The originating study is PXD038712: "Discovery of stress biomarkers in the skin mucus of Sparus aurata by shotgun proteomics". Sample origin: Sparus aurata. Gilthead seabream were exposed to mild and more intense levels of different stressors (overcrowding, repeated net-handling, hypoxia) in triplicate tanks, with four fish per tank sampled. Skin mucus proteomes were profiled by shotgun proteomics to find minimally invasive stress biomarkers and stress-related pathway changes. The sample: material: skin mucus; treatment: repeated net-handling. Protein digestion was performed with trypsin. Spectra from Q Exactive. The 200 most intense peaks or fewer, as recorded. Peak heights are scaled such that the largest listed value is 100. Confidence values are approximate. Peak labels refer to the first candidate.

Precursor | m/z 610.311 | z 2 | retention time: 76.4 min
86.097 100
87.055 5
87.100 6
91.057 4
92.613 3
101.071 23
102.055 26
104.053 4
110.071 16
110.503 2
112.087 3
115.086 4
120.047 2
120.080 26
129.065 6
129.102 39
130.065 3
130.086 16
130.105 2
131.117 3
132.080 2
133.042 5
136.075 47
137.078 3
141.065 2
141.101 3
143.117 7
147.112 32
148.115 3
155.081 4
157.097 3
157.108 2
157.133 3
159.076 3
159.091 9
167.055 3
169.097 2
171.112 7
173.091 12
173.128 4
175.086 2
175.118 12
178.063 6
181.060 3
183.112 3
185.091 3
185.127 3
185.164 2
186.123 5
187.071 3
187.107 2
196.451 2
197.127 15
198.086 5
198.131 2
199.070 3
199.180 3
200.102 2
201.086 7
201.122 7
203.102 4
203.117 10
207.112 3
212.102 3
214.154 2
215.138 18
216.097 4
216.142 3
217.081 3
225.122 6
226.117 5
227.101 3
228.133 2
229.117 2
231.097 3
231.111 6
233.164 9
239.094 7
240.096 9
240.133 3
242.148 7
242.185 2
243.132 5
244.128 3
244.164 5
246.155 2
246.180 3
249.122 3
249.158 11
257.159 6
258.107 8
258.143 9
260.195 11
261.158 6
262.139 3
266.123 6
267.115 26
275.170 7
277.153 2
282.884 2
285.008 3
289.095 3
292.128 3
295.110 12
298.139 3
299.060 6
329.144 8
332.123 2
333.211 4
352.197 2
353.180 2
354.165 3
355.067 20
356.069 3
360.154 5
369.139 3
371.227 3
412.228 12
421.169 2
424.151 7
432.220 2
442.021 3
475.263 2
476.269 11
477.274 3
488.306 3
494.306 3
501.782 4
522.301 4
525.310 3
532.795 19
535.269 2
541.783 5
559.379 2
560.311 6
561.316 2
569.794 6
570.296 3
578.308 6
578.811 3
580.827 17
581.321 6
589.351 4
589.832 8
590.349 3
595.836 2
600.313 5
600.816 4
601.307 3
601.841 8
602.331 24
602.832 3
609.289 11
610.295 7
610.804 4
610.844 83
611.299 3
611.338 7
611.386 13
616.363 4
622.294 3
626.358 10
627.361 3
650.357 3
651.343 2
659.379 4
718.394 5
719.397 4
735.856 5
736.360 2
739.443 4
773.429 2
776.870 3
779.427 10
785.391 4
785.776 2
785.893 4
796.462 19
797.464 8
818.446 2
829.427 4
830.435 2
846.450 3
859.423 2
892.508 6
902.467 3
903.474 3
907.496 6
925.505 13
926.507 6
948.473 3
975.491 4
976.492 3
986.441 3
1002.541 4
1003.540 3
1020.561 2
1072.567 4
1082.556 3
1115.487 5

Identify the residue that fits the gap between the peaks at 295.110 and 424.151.
Measured gap 129.041 versus residue mass 129.043: a match to glutamate (E).

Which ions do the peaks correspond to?
86.097 → imm L/I
129.102 → y1-18
147.112 → y1
102.055 → imm E
267.115 → a2
120.080 → imm F
101.071 → imm Q
796.462 → y7
110.071 → imm H
130.086 → y1-17
925.505 → y8
295.110 → b2
412.228 → y3
626.358 → y5
258.143 → y2-17
797.464 → y7 13C
424.151 → b3
275.170 → y2
578.308 → precursor-64^2+
257.159 → y2-18
907.496 → y8-18
231.111 → b2-64
926.507 → y8 13C
87.100 → imm L/I 13C
360.154 → b3-64
1072.567 → y9
739.443 → y6
104.053 → imm M
525.310 → y4
578.811 → precursor-64^2+ 13C
601.307 → precursor-18^2+
148.115 → y1 13C
627.361 → y5 13C
130.105 → y1-18 13C
352.197 → TLH internal
120.047 → a1

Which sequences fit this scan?
1. M(ox)FEGLTLHQK (confidence 99%)

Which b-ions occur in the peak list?
b2 and b3.

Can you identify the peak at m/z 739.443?
Assignment for m/z 739.443: y6, i.e. the last 6 residues (LTLHQK), charge 1+.

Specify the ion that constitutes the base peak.
At m/z 86.097: imm L/I, corresponding to the immonium ion of leucine or isoleucine.

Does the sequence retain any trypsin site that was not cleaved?
None.